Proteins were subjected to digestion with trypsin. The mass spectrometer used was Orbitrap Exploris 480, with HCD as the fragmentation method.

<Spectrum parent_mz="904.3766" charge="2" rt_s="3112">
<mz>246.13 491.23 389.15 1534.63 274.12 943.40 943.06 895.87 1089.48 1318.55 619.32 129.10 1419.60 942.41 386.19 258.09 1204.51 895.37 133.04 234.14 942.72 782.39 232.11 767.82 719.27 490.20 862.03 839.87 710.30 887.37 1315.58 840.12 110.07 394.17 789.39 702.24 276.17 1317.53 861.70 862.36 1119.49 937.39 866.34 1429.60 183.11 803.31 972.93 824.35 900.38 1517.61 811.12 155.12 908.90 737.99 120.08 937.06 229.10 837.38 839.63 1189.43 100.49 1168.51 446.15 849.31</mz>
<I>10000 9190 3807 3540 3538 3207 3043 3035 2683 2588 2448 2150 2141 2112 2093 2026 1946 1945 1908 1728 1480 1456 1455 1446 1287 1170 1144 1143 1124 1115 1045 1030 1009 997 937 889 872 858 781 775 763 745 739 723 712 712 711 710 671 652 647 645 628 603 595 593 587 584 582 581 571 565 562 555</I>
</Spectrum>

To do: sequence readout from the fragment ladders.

Charge 2+ and m/z 904.3766 put the neutral mass of the precursor at 1806.739 Da.

y series | from C-terminus | start H2O + H+ (19.018):
y2 234.14: +215.12 = a gap (could be K + S, in either order)
y3 394.17: +160.03 = C(+57.02)
y4 491.23: +97.06 = P
y5 619.32: +128.09 = K
y6 782.39: +163.07 = Y
y7 942.41: +160.02 = C(+57.02)
y8 1089.48: +147.07 = F
y9 1204.51: +115.03 = D
y10 1318.55: +114.04 = N
y11 1419.60: +101.05 = T
y12 1534.63: +115.03 = D
End of the y ladder to MH+: 273.12 = a gap (could be C(+57.02) + L/I, or S + W, in either order)

Here is the b series, read from the N-terminus and starting from a proton (1.007):
b2 274.12: +273.11 = a gap (could be C(+57.02) + L/I, or S + W, in either order)
b3 389.15: +115.03 = D
b4 490.20: +101.05 = T
b6 719.27: +229.07 = a gap (could be D + N, in either order)
b7 866.34: +147.07 = F
b9 1189.43: +323.09 = a gap (could be C(+57.02) + Y, in either order)
b10 1317.53: +128.10 = K

Combined: [273.11]DTNDFC(+57.02)YKPC(+57.02)[215.12]. These steps give only the mass of each gap.

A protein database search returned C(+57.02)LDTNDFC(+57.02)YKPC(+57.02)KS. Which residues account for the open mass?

273.11: C(+57.02)L, 273.115 by calculation
215.12: KS, 215.127 by calculation
The whole peptide comes to 1806.738 Da, against 1806.739 measured.

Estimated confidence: 99%
Explained peaks:
- 246.13: a2
- 491.23: y4
- 389.15: b3
- 1534.63: y12
- 274.12: b2
- 895.87: prec-NH3²⁺
- 1089.48: y8
- 1318.55: y10
- 619.32: y5
- 1419.60: y11
- 942.41: y7
- 386.19: int KPC(+57.02)
- 258.09: int PC(+57.02)
- 1204.51: y9
- 895.37: prec-H2O²⁺
- 133.04: a1
- 234.14: y2
- 782.39: y6
- 767.82: y12²⁺
- 719.27: b6
- 490.20: b4
- 710.30: y11²⁺
- 394.17: y3
- 702.24: b6-NH3
- 1317.53: b10
- 866.34: b7
- 824.35: y13²⁺
- 1517.61: y12-NH3
- 120.08: imm F
- 1189.43: b9
- 446.15: int DTND
- 849.31: b7-NH3